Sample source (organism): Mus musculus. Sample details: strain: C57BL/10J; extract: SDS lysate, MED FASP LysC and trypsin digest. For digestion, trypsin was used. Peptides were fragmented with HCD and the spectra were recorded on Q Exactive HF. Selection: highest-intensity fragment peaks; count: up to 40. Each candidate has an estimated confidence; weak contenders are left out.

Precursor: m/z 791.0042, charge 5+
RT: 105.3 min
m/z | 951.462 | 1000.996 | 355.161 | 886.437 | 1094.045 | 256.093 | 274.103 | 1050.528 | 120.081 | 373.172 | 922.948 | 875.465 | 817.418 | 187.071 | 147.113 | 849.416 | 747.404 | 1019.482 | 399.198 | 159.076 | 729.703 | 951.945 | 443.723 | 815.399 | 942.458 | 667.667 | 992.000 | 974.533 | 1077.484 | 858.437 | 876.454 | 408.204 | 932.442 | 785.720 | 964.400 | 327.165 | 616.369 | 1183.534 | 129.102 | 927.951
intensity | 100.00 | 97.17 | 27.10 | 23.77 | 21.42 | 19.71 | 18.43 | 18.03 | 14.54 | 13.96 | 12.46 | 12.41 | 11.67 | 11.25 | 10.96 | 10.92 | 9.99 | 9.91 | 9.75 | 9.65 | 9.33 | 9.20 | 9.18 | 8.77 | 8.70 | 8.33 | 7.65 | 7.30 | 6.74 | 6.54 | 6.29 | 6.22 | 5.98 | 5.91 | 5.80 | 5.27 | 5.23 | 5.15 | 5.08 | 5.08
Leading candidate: RGTGGVDTAAVGGVFDVSNADRLGFSEVELVQMVVDGVK
Probability correct: 0.60
Lower-ranked matches: none of these, probability 0.40
Measured neutral mass: 3949.985 Da
Assignments: y_1 147.113 | y_6 616.369 | y_7 747.404 | y_8 875.465 | y_9 974.533 | b_9 815.399 | b_9(2+) 408.204 | b_10 886.437 | b_10(2+) 443.723 | y_1-18 129.102 | y_8-17 858.437 | b_9-18(2+) 399.198 | imm(F) 120.081
Probably co-isolated: DASVVGFFRDLFSDGHSEFLK/3 at m/z 791.72, with b_2 187.071 | b_3 274.103 | b_4 373.172 | y_7 817.418 | y_8 932.442 | y_9 1019.482